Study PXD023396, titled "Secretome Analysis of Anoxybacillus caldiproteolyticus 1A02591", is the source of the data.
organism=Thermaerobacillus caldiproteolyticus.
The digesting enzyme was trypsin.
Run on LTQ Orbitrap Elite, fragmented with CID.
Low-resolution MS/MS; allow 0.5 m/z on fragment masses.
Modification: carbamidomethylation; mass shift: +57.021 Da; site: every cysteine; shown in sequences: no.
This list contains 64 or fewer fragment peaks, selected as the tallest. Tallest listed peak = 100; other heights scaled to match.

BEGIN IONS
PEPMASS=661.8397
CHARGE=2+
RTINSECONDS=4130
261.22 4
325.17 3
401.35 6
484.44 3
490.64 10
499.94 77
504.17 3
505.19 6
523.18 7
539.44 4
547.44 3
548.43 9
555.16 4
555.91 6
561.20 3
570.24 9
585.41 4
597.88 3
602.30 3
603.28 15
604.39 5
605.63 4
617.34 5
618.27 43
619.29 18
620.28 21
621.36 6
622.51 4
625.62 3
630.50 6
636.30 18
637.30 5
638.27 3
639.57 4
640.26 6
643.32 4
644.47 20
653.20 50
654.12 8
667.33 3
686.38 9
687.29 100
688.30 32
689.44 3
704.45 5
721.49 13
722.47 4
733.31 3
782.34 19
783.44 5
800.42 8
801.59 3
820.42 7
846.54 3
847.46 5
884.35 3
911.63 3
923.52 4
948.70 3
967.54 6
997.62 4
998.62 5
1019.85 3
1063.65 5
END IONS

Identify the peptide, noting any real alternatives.
(pyro)-QNVPTLPNTAER
How sure: 99%
Other contenders: -

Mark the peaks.
y6 (687.29) | y9(2+) (499.94) | precursor-H2O(2+) (653.20) | b6-H2O (618.27) | y6 isotope (688.30) | y7-H2O (782.34) | b6 (636.30) | y9-H2O(2+) (490.64) | y7 (800.42) | b5 (523.18) | b5-H2O (505.19) | y9 (998.62) | b6 isotope (637.30) | b8 (847.46) | y7 isotope (801.59) | y8-NH3 (884.35) | b7 (733.31) | b3 (325.17)

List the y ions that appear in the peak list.
y6, y7 and y9.

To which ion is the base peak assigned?
That peak, m/z 687.29, is y6: the last 6 residues (PNTAER), charge 1+.

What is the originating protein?
Transketolase (HNR31_003258, A0A7V9Z9A5), residues 522 to 533.